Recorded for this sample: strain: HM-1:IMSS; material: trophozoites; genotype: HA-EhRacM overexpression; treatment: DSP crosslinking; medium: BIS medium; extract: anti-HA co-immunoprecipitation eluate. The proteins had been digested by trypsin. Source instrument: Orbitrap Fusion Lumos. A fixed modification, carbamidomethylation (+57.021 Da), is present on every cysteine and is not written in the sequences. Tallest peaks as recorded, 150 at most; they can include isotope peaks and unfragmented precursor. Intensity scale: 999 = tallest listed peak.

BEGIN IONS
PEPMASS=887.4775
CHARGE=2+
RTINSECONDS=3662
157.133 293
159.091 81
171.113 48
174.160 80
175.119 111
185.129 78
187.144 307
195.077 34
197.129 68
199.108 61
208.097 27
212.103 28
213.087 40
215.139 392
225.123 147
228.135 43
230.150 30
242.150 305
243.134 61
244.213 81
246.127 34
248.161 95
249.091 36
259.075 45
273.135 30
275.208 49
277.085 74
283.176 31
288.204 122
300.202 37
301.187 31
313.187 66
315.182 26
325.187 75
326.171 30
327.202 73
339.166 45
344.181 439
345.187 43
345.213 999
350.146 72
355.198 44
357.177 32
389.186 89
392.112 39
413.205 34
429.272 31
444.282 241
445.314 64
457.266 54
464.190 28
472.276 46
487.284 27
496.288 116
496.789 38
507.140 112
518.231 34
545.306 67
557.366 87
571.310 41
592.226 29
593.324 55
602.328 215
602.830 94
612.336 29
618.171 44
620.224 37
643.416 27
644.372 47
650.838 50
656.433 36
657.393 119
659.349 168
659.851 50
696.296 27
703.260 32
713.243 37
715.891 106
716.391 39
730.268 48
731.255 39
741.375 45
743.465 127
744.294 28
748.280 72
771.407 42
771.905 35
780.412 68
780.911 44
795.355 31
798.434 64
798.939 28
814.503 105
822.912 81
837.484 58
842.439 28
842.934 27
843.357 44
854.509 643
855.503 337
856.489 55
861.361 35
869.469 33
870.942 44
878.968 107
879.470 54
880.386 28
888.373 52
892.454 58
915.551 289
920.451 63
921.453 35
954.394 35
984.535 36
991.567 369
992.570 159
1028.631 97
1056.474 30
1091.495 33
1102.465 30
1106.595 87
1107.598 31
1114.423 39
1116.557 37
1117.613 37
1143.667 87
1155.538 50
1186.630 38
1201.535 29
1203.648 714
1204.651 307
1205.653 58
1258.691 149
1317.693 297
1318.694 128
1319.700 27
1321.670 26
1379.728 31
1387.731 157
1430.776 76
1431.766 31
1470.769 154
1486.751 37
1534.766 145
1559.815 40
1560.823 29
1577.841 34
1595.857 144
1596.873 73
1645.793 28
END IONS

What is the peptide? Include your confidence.
#1 TLEINPDHPIVQELR [99%]

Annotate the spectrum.
y1 = 175.12 | a2 = 187.14 | b2-H2O = 197.13 | NP internal = 212.10 | PD internal = 213.09 | b2 = 215.14 | LE-H2O internal = 225.12 | IN internal = 228.14 | LE internal = 243.13 | y2 = 288.20 | INP internal = 325.19 | b3-H2O = 326.17 | EIN-H2O internal = 339.17 | b3 = 344.18 | b3+i = 345.19 | PDH internal = 350.15 | EIN internal = 357.18 | a4 = 429.27 | b4 = 457.27 | NPDH internal = 464.19 | y8-H2O²⁺ = 487.28 | y8²⁺ = 496.29 | y8²⁺+i = 496.79 | y4 = 545.31 | b5 = 571.31 | y10-H2O²⁺ = 593.32 | y10²⁺ = 602.33 | y10²⁺+i = 602.83 | y5 = 644.37 | y11-NH3²⁺ = 650.84 | y11²⁺ = 659.35 | y11²⁺+i = 659.85 | y12²⁺ = 715.89 | y12²⁺+i = 716.39 | y13-H2O²⁺ = 771.41 | y13-H2O²⁺+i = 771.91 | y13²⁺ = 780.41 | y13²⁺+i = 780.91 | y7-NH3 = 837.48 | y7 = 854.51 | precursor-NH3²⁺ = 878.97 | precursor-NH3²⁺+i = 879.47 | a8 = 892.45 | b8 = 920.45 | b8+i = 921.45 | y8 = 991.57 | y8+i = 992.57 | y9 = 1106.60 | y9+i = 1107.60 | y10-NH3 = 1186.63 | y10 = 1203.65 | y10+i = 1204.65 | y10+2i = 1205.65 | y11 = 1317.69 | y11+i = 1318.69 | y11+2i = 1319.70 | y12 = 1430.78 | b13 = 1486.75 | y13 = 1559.82 | y13+i = 1560.82
Another precursor seems to contribute: LQM(+15.99)EDDITASVIVPTK/2 at m/z 888.46, with b2 = 242.15 | y2 = 248.16 | y3 = 345.21 | b3 = 389.19 | y4 = 444.28 | b4 = 518.23 | y5 = 557.37 | y6 = 656.43 | y7 = 743.47 | b6 = 748.28 | y8 = 814.50 | b7 = 861.36 | y9 = 915.55 | y10 = 1028.63 | y11 = 1143.67 | y12 = 1258.69 | y13 = 1387.73 | y14 = 1534.77